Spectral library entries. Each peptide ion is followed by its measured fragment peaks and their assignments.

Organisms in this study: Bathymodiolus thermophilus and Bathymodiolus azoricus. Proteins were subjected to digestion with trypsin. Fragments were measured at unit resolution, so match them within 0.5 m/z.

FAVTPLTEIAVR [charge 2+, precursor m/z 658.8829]
219.1	7	b2
274.3	8	y2
401.2	9	b4-H2O
419.2	21	b4
429.5	8	?
449.9	8	y8^2
500.5	16	y9^2
543.6	14	?
544.7	9	?
549.8	12	y10^2
559.3	13	?
587.2	7	y5
593.6	18	?
599.8	8	?
630.4	7	?
641.7	17	?
644.4	7	?
647.1	7	?
649.9	46	p-H2O^2
650.6	29	?
684.5	8	?
688.6	9	y6
712.5	7	b7-H2O
767.0	28	?
780.3	9	?
807.1	7	?
856.6	9	?
857.6	12	?
858.8	7	?
865.1	11	?
865.8	12	?
868.1	7	?
889.5	11	?
898.5	100	y8
899.5	45	y8 iso1
999.6	33	y9
1000.6	18	y9 iso1
1056.5	17	?
1098.7	11	y10
1099.7	7	y10 iso1
Posterior probability: 0.99

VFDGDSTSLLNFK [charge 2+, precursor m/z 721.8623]
294.4	15	y2
391.2	11	a4 or y3-NH3
408.4	50	y3
521.4	40	y4
534.3	28	b5
557.6	13	?
558.4	10	?
590.1	12	?
621.2	11	b6
634.6	21	y5
657.5	10	?
672.4	22	y12^2
686.1	13	?
690.2	10	?
694.8	10	?
700.2	11	?
703.8	51	?
704.5	39	y6-NH3 or b7-H2O
706.6	17	?
710.4	10	?
712.4	47	?
713.1	62	p-H2O^2
809.0	13	?
822.6	22	y7
904.2	13	?
909.6	32	y8
922.2	15	?
959.7	10	?
982.5	14	?
983.2	14	?
999.5	13	?
1017.3	22	?
1035.4	39	b10
1036.5	10	b10 iso1
1081.6	37	y10
1149.5	18	b11
1178.5	10	?
1196.5	100	y11
1200.7	12	?
1296.4	10	b12
Posterior probability: 0.99

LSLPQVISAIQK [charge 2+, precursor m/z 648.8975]
459.3	15	y4
492.5	99	y9^2
516.3	9	?
546.4	21	y5
548.1	12	?
549.0	37	y10^2
557.1	23	?
564.7	9	?
566.7	9	?
576.0	100	?
576.9	14	?
597.3	9	?
620.4	15	b6-H2O
627.2	12	?
631.1	12	?
632.6	9	?
635.8	9	?
636.7	23	?
637.3	18	?
638.3	9	?
639.1	25	?
640.1	28	p-H2O^2
659.4	11	y6
733.5	10	b7-H2O
743.0	14	?
750.4	12	?
751.5	13	b7
756.3	12	?
758.5	10	y7
770.9	11	?
793.5	25	?
794.4	14	?
799.9	20	?
845.9	11	?
846.6	15	?
855.2	53	?
856.2	16	?
858.2	10	?
899.7	9	?
983.5	62	y9
Posterior probability: 0.99

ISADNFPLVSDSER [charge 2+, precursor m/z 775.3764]
391.4	4	y3
484.1	5	b5-NH3
506.3	8	y4
517.3	7	?
518.2	5	?
585.2	5	?
593.3	43	y5
603.4	5	?
613.3	6	?
630.2	5	b6-H2O
631.3	15	b6-NH3
648.3	9	b6
657.3	6	?
675.5	5	y12^2
688.5	6	?
692.5	11	y6
714.1	5	?
748.4	8	?
752.8	4	?
754.6	7	?
756.6	15	?
757.7	18	?
762.5	8	?
763.4	8	?
765.7	11	?
766.7	26	p-H2O^2
845.3	6	?
858.5	4	b8
899.6	6	?
902.5	100	y8
903.5	6	y8 iso1
939.3	5	?
940.3	9	?
957.5	13	b9
1024.5	13	?
1029.7	4	?
1049.5	17	y9
1088.8	4	?
1163.6	11	y10
1278.6	4	y11
Posterior probability: 0.99